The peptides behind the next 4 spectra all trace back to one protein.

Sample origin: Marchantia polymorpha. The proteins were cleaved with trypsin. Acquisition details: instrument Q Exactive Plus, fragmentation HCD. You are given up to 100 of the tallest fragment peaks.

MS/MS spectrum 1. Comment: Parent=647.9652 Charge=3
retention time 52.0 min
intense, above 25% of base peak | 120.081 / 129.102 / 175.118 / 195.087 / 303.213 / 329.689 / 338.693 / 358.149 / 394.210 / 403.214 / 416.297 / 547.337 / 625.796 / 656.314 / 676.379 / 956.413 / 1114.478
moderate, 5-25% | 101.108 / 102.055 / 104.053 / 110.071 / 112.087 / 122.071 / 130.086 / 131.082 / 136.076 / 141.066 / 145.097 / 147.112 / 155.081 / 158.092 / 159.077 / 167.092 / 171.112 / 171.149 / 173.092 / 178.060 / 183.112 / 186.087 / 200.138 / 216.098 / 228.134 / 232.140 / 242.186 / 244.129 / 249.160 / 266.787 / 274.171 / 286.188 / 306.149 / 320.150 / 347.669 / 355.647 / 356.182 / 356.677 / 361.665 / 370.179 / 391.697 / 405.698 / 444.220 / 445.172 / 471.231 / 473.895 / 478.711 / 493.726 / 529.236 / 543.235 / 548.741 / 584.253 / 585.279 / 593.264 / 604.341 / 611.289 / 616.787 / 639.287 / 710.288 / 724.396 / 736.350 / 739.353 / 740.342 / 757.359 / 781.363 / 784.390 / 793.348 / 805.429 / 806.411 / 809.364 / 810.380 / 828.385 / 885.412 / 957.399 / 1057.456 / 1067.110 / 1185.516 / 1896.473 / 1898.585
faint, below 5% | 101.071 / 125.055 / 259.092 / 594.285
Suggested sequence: GHYLNATAGTC[Trioxidation]EEMLKR
Conf.: strong
Identified fragments:
m/z 101.108: immonium K
m/z 102.055: immonium E
m/z 104.053: immonium M
m/z 110.071: immonium H
m/z 112.087: immonium R-NH3
m/z 131.082: internal-GT-CO
m/z 136.076: immonium Y
m/z 141.066: internal-GT-H2O
m/z 145.097: internal-AT-CO
m/z 155.081: internal-AT-H2O
m/z 158.092: y1-NH3
m/z 159.077: internal-GT
m/z 167.092: a2
m/z 173.092: internal-AT
m/z 175.118: y1
m/z 186.087: internal-NA
m/z 195.087: b2
m/z 200.138: y3-NH3(2+)
m/z 228.134: internal-LN
m/z 242.186: internal-LK
m/z 244.129: internal-ATA
m/z 259.092: internal-EE
m/z 274.171: y4(2+)
m/z 286.188: y2-NH3
m/z 303.213: y2
m/z 320.150: b6-NH3(2+)
m/z 329.689: y5-H2O(2+)
m/z 338.693: y5(2+)
m/z 358.149: b3
m/z 370.179: b7-H2O(2+)
m/z 394.210: y6-H2O(2+)
m/z 403.214: y6(2+)
m/z 405.698: b8-H2O(2+)
m/z 416.297: y3
m/z 471.231: b4
m/z 478.711: y7(2+)
m/z 529.236: y8(2+)
m/z 547.337: y4
m/z 548.741: y9-H2O(2+)
m/z 584.253: y10-H2O(2+)
m/z 585.279: b5
m/z 593.264: y10(2+)
m/z 639.287: b6-NH3
m/z 656.314: b6
m/z 676.379: y5
m/z 739.353: b7-H2O
m/z 740.342: b7-NH3
m/z 757.359: b7
m/z 805.429: y6
m/z 810.380: b8-H2O
m/z 885.412: b9
m/z 956.413: y7
m/z 1057.456: y8
m/z 1114.478: y9
m/z 1185.516: y10

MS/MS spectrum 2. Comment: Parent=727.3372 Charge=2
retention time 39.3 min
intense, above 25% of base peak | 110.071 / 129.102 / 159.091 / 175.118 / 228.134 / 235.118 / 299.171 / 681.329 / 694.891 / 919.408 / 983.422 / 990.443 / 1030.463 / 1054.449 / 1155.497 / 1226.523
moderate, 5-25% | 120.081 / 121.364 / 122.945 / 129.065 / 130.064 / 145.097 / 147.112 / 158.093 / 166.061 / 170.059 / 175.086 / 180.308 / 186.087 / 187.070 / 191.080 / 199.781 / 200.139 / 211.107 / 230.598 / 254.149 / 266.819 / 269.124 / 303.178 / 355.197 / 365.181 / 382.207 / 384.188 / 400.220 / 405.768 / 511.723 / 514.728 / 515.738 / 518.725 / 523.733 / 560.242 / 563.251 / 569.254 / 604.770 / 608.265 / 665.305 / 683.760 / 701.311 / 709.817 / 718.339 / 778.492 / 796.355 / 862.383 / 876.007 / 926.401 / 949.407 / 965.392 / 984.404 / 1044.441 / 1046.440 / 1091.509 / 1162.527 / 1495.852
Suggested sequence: LNATAGTC[Carbamidomethyl]EEM[Oxidation]LK
Conf.: very strong
Identified fragments:
m/z 129.102: y1-H2O
m/z 147.112: y1
m/z 200.139: a2
m/z 211.107: b2-NH3
m/z 228.134: b2
m/z 299.171: b3
m/z 382.207: b4-H2O
m/z 400.220: b4
m/z 518.725: y9-H2O(2+)
m/z 569.254: y10-H2O(2+)
m/z 604.770: y11-H2O(2+)
m/z 665.305: y5
m/z 718.339: precursor-H2O(2+)
m/z 926.401: y7
m/z 965.392: y8-H2O
m/z 983.422: y8
m/z 1054.449: y9
m/z 1155.497: y10
m/z 1226.523: y11

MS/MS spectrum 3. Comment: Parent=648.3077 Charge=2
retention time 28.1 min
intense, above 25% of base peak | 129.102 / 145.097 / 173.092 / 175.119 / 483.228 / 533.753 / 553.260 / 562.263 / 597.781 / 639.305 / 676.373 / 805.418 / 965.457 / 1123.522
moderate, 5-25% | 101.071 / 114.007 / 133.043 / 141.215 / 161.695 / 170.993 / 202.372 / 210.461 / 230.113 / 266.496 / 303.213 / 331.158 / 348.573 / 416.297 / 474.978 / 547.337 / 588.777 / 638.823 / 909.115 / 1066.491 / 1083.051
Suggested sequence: TAGTC[Carbamidomethyl]EEMLKR
Conf.: very strong
Identified fragments:
m/z 133.043: immonium C(cam)
m/z 145.097: a2
m/z 173.092: b2
m/z 175.119: y1
m/z 230.113: b3
m/z 303.213: y2
m/z 331.158: b4
m/z 416.297: y3
m/z 483.228: y7(2+)
m/z 533.753: y8(2+)
m/z 547.337: y4
m/z 553.260: y9-H2O(2+)
m/z 562.263: y9(2+)
m/z 588.777: y10-H2O(2+)
m/z 597.781: y10(2+)
m/z 639.305: precursor-H2O(2+)
m/z 676.373: y5
m/z 805.418: y6
m/z 965.457: y7
m/z 1066.491: y8
m/z 1123.522: y9

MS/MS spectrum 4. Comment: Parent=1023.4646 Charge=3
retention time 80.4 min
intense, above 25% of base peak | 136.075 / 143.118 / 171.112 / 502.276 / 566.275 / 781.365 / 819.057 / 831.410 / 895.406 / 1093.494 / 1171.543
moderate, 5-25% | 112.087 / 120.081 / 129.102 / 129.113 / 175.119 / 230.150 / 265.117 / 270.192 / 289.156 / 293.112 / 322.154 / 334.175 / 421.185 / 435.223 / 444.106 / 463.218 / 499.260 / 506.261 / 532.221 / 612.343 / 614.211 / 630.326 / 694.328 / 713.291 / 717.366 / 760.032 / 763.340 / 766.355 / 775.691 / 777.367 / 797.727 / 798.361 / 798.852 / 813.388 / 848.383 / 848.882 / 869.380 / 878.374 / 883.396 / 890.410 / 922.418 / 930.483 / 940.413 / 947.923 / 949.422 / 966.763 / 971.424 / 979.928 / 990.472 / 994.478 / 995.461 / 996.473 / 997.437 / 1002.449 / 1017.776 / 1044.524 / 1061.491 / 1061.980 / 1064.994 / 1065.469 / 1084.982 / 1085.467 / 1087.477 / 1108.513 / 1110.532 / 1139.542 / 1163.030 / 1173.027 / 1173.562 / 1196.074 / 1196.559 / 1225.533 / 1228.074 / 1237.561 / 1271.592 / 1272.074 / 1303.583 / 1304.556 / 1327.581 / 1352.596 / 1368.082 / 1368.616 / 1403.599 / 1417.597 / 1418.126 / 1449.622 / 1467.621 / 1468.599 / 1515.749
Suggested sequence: AVYEC[Trioxidation]LRGGLDFTKDDENVNSQPFM[Oxidation]R
Conf.: strong
Identified fragments:
m/z 112.087: immonium R-NH3
m/z 120.081: immonium F
m/z 129.113: immonium R
m/z 136.075: immonium Y
m/z 143.118: a2
m/z 171.112: b2
m/z 175.119: y1
m/z 230.150: internal-TK
m/z 265.117: internal-YE-CO
m/z 270.192: internal-LR
m/z 293.112: internal-YE
m/z 322.154: y2
m/z 334.175: b3
m/z 421.185: internal-C[Trioxidation]LR
m/z 435.223: a4
m/z 444.106: internal-YEC[Trioxidation]
m/z 463.218: b4
m/z 502.276: y4-CH4SO
m/z 566.275: y4
m/z 614.211: b5
m/z 694.328: y5
m/z 717.366: y6-CH4SO
m/z 766.355: y13-CH4SO(2+)
m/z 781.365: y6
m/z 798.361: y13(2+)
m/z 831.410: y7-CH4SO
m/z 848.882: y14(2+)
m/z 878.374: y7-NH3
m/z 883.396: b7
m/z 895.406: y7
m/z 922.418: y15(2+)
m/z 930.483: y8-CH4SO
m/z 940.413: b8
m/z 966.763: y24(3+)
m/z 971.424: y16-NH3(2+)
m/z 979.928: y16(2+)
m/z 994.478: y8
m/z 997.437: b9
m/z 1017.776: precursor-NH3(3+)
m/z 1044.524: y9-CH4SO
m/z 1061.491: y19-CH4SO(2+)
m/z 1064.994: y18(2+)
m/z 1084.982: y19-NH3(2+)
m/z 1087.477: b19(2+)
m/z 1093.494: y19(2+)
m/z 1108.513: y9
m/z 1110.532: b10
m/z 1139.542: y20-CH4SO(2+)
m/z 1163.030: y20-NH3(2+)
m/z 1171.543: y20(2+)
m/z 1173.562: y10-CH4SO
m/z 1228.074: y21(2+)
m/z 1237.561: y10
m/z 1303.583: y22(2+)
m/z 1352.596: y11
m/z 1449.622: y24(2+)
m/z 1467.621: y12

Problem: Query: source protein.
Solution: Ribulose bisphosphate carboxylase large chain (rbcL, P06292).

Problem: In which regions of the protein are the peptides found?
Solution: AVYECLRGGLDFTKDDENVNSQPFMR (188-213), GHYLNATAGTCEEMLKR (237-253), LNATAGTCEEMLK (240-252), TAGTCEEMLKR (243-253).

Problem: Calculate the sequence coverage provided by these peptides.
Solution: Covered: 43 of 475 residues = 9%.